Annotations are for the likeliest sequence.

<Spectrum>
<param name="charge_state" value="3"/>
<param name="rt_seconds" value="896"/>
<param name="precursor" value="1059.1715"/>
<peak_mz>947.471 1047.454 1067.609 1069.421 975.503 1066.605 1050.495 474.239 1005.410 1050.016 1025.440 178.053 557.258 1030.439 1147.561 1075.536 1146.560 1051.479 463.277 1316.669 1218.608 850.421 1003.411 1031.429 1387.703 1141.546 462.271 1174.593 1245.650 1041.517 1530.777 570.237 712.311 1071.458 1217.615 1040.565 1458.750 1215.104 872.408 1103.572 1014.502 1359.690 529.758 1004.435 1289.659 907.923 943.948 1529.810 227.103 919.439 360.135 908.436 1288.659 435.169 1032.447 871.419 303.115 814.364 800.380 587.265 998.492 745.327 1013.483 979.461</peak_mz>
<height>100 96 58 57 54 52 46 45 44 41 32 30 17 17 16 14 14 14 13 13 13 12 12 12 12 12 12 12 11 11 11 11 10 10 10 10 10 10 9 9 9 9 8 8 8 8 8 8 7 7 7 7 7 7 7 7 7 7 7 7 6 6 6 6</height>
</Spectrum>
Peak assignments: {"474.239": "y(9)++", "529.758": "y(10)-NH3++", "557.258": "PETTQ internal", "850.421": "y(8)", "943.948": "b(18)++", "947.471": "y(9)", "979.461": "b(19)++", "1050.495": "b(21)++", "1075.536": "y(10)", "1146.560": "y(11)", "1147.561": "y(11) 13C", "1217.615": "y(12)", "1218.608": "y(12) 13C", "1288.659": "y(13)", "1289.659": "y(13) 13C", "1359.690": "y(14)"}
Ranking: {"GM(+15.99)PETTQPDKQC(+57.02)GQVAAAAAAQPPASHGPER picked at isotope +1": "tentative, 55%"}

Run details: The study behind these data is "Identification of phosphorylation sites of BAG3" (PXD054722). The sample was sourced from Homo sapiens. Recorded for this sample: strain: HEK293; material: cells; genotype: BAG3-FLAG + empty Myc vector; extract: anti-FLAG immunoprecipitate, BAG3 gel band, trypsin digest. The protein sample was treated with trypsin for digestion. The spectra come from Q Exactive, and fragmentation was by HCD.